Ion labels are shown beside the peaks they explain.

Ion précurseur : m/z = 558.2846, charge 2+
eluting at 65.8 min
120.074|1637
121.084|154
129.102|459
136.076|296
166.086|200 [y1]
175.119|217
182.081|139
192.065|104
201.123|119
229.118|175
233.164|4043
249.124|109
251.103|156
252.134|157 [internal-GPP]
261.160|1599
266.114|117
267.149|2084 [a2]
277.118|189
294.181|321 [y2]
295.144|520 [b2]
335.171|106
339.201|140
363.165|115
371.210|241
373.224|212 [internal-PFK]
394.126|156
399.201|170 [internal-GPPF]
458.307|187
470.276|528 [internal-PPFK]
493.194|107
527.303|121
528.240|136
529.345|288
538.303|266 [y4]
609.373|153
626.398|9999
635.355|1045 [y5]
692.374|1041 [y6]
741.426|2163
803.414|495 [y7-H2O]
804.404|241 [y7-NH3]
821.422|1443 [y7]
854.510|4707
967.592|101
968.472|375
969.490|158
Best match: FFEGPPFKF - almost certain
Mods: none; Theoretical neutral mass: 1114.5488 Da; Intensity explained: 23%; Backbone bonds with an ion: 6 of 8; Protein match: WD repeat-containing protein 1 (WDR1, O75083); Taxon: Homo sapiens; Residues the ladder does not order: P6-F7

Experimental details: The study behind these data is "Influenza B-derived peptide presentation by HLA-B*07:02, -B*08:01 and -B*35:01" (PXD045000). Sample organism: Homo sapiens. Conditions of this sample: strain: C1R.B*35:01; material: B-lymphoblastoid cells; genotype: transfected with HLA-B*35:01; treatment: uninfected; extract: HLA class I peptides immunopurified with W6/32 antibody; fraction: pool 8. Sample preparation did not include digestion with a protease. Measured on Q Exactive.